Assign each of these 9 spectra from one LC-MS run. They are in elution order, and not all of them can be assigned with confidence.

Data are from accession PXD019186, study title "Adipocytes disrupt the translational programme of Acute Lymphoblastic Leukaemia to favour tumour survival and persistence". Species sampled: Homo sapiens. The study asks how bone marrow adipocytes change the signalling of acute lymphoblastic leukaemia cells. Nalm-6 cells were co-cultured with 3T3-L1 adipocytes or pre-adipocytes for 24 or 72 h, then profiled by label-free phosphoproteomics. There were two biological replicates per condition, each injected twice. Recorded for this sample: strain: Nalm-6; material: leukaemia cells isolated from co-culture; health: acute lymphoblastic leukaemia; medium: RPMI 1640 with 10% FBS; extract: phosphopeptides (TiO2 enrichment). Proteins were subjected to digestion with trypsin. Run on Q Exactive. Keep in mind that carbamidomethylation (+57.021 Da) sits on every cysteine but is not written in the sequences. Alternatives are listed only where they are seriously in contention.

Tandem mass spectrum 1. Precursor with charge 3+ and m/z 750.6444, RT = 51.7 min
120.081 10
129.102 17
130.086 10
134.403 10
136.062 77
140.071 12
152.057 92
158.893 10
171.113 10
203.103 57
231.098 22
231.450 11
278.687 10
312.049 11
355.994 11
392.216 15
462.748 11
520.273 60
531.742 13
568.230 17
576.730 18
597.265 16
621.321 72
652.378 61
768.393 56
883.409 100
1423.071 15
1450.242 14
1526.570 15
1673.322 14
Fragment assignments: [(120.081, "imm. F"), (129.102, "y1-H2O"), (130.086, "y1-NH3"), (203.103, "a2"), (231.098, "b2"), (392.216, "y4"), (520.273, "y6"), (597.265, "b6"), (621.321, "y7"), (768.393, "y8"), (883.409, "y9")]
Top candidate: TEGTAHSSNTS[Phospho]DVDFTGASSAK - 0.35; or TEGTAHSS[Phospho]NTSDVDFTGASSAK - 0.20; or TEGTAHSSNT[Phospho]SDVDFTGASSAK - 0.20; or TEGTAHS[Phospho]SNTSDVDFTGASSAK - 0.15
Positional isomers that this scan does not fully resolve.
Species: Homo sapiens

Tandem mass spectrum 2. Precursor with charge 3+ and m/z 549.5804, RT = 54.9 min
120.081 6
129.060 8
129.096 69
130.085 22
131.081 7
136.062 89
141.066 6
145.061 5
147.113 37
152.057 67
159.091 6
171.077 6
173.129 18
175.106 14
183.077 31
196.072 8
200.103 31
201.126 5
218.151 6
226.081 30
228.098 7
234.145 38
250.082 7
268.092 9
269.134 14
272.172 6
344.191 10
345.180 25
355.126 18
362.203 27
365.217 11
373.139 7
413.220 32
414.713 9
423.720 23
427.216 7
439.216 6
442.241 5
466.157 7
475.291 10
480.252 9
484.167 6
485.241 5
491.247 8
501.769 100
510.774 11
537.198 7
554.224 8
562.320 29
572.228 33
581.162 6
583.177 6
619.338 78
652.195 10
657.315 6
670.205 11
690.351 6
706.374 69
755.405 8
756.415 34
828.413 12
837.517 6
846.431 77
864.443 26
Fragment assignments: [(130.085, "y1-NH3"), (145.061, "internal SG"), (147.113, "y1"), (183.077, "b2-NH3"), (200.103, "b2"), (234.145, "y2"), (344.191, "y3-H2O"), (345.180, "y3-NH3"), (362.203, "y3"), (423.720, "y9-H2O 2+"), (475.291, "y4"), (562.320, "y5"), (572.228, "b6-H3PO4"), (583.177, "b5"), (619.338, "y6"), (652.195, "b6-H2O"), (670.205, "b6"), (706.374, "y7"), (846.431, "y9-H2O"), (864.443, "y9")]
Top candidate: AQS[Phospho]TDSLGTSGSLQSK - 0.65; or AQST[Phospho]DSLGTSGSLQSK - 0.25; or AQSTDS[Phospho]LGTSGSLQSK - 0.05
Positional isomers that this scan does not fully resolve.
Species: Homo sapiens

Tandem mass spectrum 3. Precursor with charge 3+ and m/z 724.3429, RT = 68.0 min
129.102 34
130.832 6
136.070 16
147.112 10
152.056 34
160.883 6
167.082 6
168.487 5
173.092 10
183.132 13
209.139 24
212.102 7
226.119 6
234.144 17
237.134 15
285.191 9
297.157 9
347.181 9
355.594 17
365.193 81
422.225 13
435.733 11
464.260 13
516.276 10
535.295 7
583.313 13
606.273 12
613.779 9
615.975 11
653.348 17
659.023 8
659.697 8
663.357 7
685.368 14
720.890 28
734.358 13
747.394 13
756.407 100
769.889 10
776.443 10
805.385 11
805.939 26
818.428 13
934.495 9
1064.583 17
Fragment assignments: [(129.102, "y1-H2O"), (147.112, "y1"), (234.144, "y2"), (347.181, "b3-H2O"), (365.193, "b3"), (422.225, "y4"), (464.260, "b4"), (516.276, "y10-H3PO4 2+"), (535.295, "b5"), (606.273, "y6-H3PO4"), (663.357, "b7"), (734.358, "y7-H3PO4"), (776.443, "b8"), (805.385, "y16-H3PO4 2+"), (934.495, "y9-H3PO4")]
Top candidate: LNHVAAGLVS[Phospho]PSLKS[Phospho]DTSSK - 0.85; or LNHVAAGLVS[Phospho]PS[Phospho]LKSDTSSK - 0.05
Positional isomers that this scan does not fully resolve.
Mods: phosphorylation on S10 and phosphorylation on S15
Error: -0.2 ppm
Backbone bonds with an ion: 8 of 19
Species: Homo sapiens

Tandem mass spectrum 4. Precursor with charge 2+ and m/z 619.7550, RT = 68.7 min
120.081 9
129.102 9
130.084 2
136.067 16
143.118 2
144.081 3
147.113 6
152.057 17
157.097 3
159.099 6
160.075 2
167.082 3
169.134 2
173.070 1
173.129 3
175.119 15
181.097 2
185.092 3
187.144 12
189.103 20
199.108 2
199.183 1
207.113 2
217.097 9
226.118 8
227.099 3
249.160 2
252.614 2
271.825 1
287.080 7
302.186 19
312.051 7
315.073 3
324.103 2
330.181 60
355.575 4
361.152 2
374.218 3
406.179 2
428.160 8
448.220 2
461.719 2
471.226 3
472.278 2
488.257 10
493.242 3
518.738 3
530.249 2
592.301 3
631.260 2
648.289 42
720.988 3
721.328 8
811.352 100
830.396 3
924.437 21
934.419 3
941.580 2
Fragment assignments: [(120.081, "imm. F"), (175.119, "y1"), (217.097, "b2-H3PO4"), (287.080, "a2"), (315.073, "b2"), (324.103, "internal YC"), (330.181, "b3-H3PO4"), (374.218, "y3"), (406.179, "y6 2+"), (428.160, "b3"), (488.257, "y4"), (493.242, "b4-H3PO4"), (631.260, "y5-NH3"), (648.289, "y5"), (811.352, "y6"), (924.437, "y7")]
Top candidate: S[Phospho]FLYCNQAR - 0.99
Mods: phosphorylation on S1
Error: +0.3 ppm
Backbone bonds with an ion: 6 of 8
Species: Homo sapiens

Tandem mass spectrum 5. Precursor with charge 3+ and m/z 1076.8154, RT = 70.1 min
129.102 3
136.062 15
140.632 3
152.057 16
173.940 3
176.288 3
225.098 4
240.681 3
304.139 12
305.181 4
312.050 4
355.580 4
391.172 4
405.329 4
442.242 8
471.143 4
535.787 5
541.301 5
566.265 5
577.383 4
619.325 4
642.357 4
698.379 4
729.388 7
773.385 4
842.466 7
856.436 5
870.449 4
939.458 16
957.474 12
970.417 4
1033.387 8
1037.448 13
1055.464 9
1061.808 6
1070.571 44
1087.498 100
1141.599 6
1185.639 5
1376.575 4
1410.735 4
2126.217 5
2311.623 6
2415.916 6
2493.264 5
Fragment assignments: [(129.102, "y1-H2O"), (225.098, "internal HS"), (304.139, "b3-H3PO4"), (305.181, "y3"), (391.172, "b4-H3PO4"), (442.242, "y4"), (471.143, "b4-H2O"), (535.787, "y10 2+"), (541.301, "y5"), (642.357, "y6"), (729.388, "y7"), (842.466, "y8"), (856.436, "b9-H3PO4"), (957.474, "b10-H3PO4"), (1037.448, "b10-H2O"), (1055.464, "b10"), (1070.571, "y10"), (1087.498, "y21 2+"), (1141.599, "y11")]
Top candidate: S[Phospho]PHSPSPIATPPSQSSSCSDAPMLSTVHSAK - 0.65; or SPHS[Phospho]PSPIATPPSQSSSCSDAPMLSTVHSAK - 0.20; or SPHSPS[Phospho]PIATPPSQSSSCSDAPMLSTVHSAK - 0.05
Positional isomers that this scan does not fully resolve.
Species: Homo sapiens

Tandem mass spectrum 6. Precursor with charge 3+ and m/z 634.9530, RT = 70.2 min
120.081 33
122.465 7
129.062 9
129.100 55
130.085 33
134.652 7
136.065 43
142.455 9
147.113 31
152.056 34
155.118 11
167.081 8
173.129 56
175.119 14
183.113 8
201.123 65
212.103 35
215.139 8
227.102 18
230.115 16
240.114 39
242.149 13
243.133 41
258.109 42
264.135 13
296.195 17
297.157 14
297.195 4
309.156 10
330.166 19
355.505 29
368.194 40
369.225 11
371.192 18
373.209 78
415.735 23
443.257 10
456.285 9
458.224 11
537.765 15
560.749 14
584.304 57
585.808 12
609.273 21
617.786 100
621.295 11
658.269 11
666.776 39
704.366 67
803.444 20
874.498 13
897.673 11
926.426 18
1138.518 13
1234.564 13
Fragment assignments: [(130.085, "y1-NH3"), (147.113, "y1"), (173.129, "a2"), (183.113, "b2-H2O"), (201.123, "b2"), (296.195, "b3-H2O"), (309.156, "internal PPN"), (330.166, "internal SLE"), (371.192, "internal LEQ"), (373.209, "y3"), (458.224, "internal SLEQ"), (584.304, "y5"), (617.786, "y12-H3PO4 2+"), (658.269, "y12-NH3 2+"), (666.776, "y12 2+"), (926.426, "y9-H3PO4"), (1234.564, "y12-H3PO4")]
Top candidate: ISLEQPPNGSDT[Phospho]PNPEK - 0.65; or ISLEQPPNGS[Phospho]DTPNPEK - 0.30
Positional isomers that this scan does not fully resolve.
Species: Homo sapiens

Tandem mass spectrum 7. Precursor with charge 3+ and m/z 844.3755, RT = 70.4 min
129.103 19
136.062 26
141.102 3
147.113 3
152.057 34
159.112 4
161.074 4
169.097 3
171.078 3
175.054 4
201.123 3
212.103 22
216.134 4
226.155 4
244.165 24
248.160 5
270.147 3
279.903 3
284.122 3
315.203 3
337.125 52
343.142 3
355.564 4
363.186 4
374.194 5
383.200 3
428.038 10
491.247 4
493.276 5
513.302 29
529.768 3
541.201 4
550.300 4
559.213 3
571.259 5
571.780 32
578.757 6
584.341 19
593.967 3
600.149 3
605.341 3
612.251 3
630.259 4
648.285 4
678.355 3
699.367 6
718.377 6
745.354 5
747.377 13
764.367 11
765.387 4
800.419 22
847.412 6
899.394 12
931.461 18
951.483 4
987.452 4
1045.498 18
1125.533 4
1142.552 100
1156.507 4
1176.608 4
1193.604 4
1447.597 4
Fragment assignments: [(129.103, "y1-H2O"), (147.113, "y1"), (159.112, "a2"), (169.097, "b2-H2O"), (201.123, "internal TV"), (212.103, "internal PN"), (216.134, "internal SK"), (226.155, "y2-H2O"), (244.165, "y2"), (270.147, "internal APT"), (284.122, "internal DAP"), (315.203, "b3"), (343.142, "internal PNM"), (513.302, "y5"), (571.780, "y11 2+"), (584.341, "y6"), (630.259, "internal PNMTDA"), (699.367, "y7"), (800.419, "y8"), (931.461, "y9"), (1045.498, "y10"), (1125.533, "y11-NH3"), (1142.552, "y11")]
Top candidate: VSKS[Phospho]PS[Phospho]PASTSTVPNMTDAPTAPK - 0.20; or VSKS[Phospho]PSPASTS[Phospho]TVPNMTDAPTAPK - 0.10; or VS[Phospho]KSPS[Phospho]PASTSTVPNMTDAPTAPK - 0.10; or VS[Phospho]KS[Phospho]PSPASTSTVPNMTDAPTAPK - 0.05
Positional isomers that this scan does not fully resolve.

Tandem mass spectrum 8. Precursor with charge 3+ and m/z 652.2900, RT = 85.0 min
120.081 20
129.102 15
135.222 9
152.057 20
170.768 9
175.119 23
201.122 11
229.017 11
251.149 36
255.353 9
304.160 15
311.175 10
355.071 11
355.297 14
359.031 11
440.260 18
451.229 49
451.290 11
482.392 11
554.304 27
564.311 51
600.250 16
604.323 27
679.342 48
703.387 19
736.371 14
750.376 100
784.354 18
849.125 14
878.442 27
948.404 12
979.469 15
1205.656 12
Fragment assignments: [(120.081, "imm. F"), (175.119, "y1"), (201.122, "internal SL"), (251.149, "b2"), (304.160, "y2"), (311.175, "b6-H3PO4 2+"), (451.229, "y3"), (564.311, "y4"), (600.250, "b5-H2O"), (679.342, "y5"), (736.371, "b7-H3PO4"), (750.376, "y6"), (878.442, "y7")]
Top candidate: HLS[Phospho]SLTDNEQADIFER - 0.60; or HLSS[Phospho]LTDNEQADIFER - 0.30; or HLSSLT[Phospho]DNEQADIFER - 0.10
Positional isomers that this scan does not fully resolve.
Species: Homo sapiens

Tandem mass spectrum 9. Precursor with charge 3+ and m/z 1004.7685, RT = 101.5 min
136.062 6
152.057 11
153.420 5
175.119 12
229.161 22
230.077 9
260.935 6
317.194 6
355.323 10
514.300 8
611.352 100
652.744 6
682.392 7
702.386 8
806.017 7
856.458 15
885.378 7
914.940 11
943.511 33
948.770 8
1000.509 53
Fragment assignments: [(175.119, "y1"), (230.077, "b2"), (514.300, "y4"), (611.352, "y5"), (682.392, "y6"), (856.458, "y8"), (1000.509, "y10")]
Top candidate: DNFGSSSFSSAPYVS[Phospho]NDGLGSSSAPPLER - 0.15; or DNFGSSSFSS[Phospho]APYVSNDGLGSSSAPPLER - 0.15; or DNFGS[Phospho]SSFSSAPYVSNDGLGSSSAPPLER - 0.10; or DNFGSS[Phospho]SFSSAPYVSNDGLGSSSAPPLER - 0.10
Positional isomers that this scan does not fully resolve.